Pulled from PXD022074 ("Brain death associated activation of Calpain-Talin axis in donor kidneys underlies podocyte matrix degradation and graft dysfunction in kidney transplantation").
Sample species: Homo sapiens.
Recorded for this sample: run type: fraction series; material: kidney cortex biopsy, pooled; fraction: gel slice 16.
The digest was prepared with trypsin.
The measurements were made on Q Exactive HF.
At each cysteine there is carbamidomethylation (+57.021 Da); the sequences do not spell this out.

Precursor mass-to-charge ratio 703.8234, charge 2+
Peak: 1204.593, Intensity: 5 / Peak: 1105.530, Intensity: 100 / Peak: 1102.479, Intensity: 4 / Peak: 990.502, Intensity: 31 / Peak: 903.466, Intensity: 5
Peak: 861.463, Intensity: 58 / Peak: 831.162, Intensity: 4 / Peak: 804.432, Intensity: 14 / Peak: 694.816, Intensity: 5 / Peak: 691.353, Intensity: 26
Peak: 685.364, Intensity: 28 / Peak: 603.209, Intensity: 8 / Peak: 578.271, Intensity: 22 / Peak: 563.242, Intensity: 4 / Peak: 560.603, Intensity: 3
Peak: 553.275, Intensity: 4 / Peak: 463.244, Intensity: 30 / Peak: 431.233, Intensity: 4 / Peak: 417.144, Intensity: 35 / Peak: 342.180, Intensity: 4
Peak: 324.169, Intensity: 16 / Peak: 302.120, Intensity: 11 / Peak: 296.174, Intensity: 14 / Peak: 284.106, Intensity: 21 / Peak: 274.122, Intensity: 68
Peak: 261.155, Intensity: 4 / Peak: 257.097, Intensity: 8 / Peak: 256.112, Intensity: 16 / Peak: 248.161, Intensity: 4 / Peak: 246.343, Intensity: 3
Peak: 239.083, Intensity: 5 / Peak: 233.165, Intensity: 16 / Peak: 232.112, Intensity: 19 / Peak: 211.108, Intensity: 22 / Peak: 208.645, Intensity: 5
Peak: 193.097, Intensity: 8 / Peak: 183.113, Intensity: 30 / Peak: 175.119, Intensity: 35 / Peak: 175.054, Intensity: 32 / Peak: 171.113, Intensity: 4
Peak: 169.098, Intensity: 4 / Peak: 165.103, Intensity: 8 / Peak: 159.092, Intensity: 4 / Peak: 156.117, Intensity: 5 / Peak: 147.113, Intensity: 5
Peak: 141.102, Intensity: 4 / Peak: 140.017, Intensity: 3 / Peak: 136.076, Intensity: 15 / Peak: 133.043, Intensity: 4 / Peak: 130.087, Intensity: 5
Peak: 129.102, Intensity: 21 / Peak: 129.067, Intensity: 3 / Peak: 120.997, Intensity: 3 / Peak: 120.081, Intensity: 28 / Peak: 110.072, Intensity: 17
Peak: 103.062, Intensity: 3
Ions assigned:
mz,ion
175.119,y1
463.244,y3
578.271,y4
691.353,y5
804.432,y6
861.463,y7
431.233,y7^2+
990.502,y8
1105.530,y9
553.275,y9^2+
1204.593,y10
302.120,b2
417.144,b3
603.209,b5
284.106,b2-H2O
175.054,a1
274.122,a2
694.816,parent-H2O^2+
171.113,internal GL
133.043,imm. C(cam)
Hits:
1. [Acetyl]-CVDEGLLDCKR | 0.90
Modifications: acetylation on the N-terminus
Molecular formula: C56H95N17O21S2
Mass error: -0.5 ppm
Backbone bonds with an ion: 9 of 10
Taxon: Homo sapiens